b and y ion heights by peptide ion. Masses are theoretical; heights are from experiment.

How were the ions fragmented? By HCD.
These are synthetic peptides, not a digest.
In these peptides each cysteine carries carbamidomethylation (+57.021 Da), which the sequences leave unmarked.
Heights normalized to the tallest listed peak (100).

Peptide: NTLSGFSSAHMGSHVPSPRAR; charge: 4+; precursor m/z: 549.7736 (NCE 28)
175.1190 4 y1
216.0979 25 b2
329.1819 4 b3
342.2010 7 y6++
416.2140 2 b4
444.5632 3 y12+++
526.2635 17 y15+++
532.2914 12 y10++
575.2864 14 y16+++
594.2935 43 y17+++
597.8116 10 y11++
620.3038 2 b6
623.3042 100 y18+++
660.9989 58 y19+++
666.3411 16 y12++
701.8597 4 y13++
745.3757 9 y14++
788.8917 12 y15++
890.9366 3 y17++
934.4526 7 y18++

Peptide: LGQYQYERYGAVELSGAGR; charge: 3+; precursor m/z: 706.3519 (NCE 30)
171.1128 14 b2
175.1190 4 y1
224.1192 3 y5++
232.1404 2 y2
280.6612 2 y6++
299.1714 37 b3
303.1775 3 y3
360.1990 18 y4
394.7167 2 y8++
447.2310 45 y5
462.2347 6 b4
519.7538 3 b8++
560.3151 36 y6
590.2933 3 b5
601.2855 1 b9++
618.3282 15 y12++
629.7962 5 b10++
665.3148 11 b11++
682.8495 23 y13++
689.3577 44 y7
714.8489 3 b12++
764.3812 68 y14++
779.3702 6 b13++
788.4261 16 y8
828.4105 66 y15++
859.4632 6 y9
909.9421 100 y16++
916.4847 7 y10
973.9714 14 y17++
1002.4821 57 y18++
1038.5004 2 b8
1079.5480 3 y11
1258.5851 2 b10
1329.6222 6 b11
1428.6907 2 b12

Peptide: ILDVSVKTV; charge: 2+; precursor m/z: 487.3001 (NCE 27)
118.0863 3 y1
219.1339 6 y2
227.1754 47 b2
342.2024 21 b3
347.2289 16 y3
428.7606 2 b8++
430.7580 3 y8++
441.2708 3 b4
446.2973 6 y4
533.3293 23 y5
632.3978 17 y6
747.4247 100 y7
755.4662 1 b7
856.5139 3 b8
860.5088 28 y8

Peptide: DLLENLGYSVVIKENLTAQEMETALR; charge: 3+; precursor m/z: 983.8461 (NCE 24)
175.1190 14 y1
229.1183 100 b2
288.2030 9 y2
342.2024 56 b3
359.2401 10 y3
460.2878 16 y4
471.2449 30 b4
489.2397 5 y8++
524.7582 2 y9++
575.2820 5 y10++
585.2878 27 b5
589.3304 18 y5
631.8241 5 y11++
698.3719 62 b6
720.3709 29 y6
755.3934 11 b7
787.4272 4 b14++
817.4143 34 y14++
844.4487 4 b15++
849.4135 35 y7
873.9564 21 y15++
900.9907 10 b16++
918.4567 11 b8
923.4906 22 y16++
951.5146 3 b17++
977.4720 40 y8
1005.4888 2 b9
1016.5408 39 y18++
1048.5092 36 y9
1098.0725 16 y19++
1126.5833 90 y20++
1149.5569 46 y10
1203.6256 6 b11
1240.1467 28 y22++
1262.6409 11 y11
1296.1490 12 b23++
1304.6680 18 y23++
1316.7096 4 b12
1361.2100 6 y24++
1376.6838 6 y12
1417.7521 6 y25++
1505.7264 8 y13
1633.8214 4 y14

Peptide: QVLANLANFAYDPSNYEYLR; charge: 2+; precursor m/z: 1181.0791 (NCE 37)
175.1190 15 y1
228.1343 15 b2
288.2030 4 y2
341.2183 8 b3
412.2554 7 b4
451.2664 6 y3
743.3723 4 y5
1041.5000 100 y8
1156.5270 6 y9
1319.5902 4 y10
1390.6273 8 y11
1651.7388 6 y13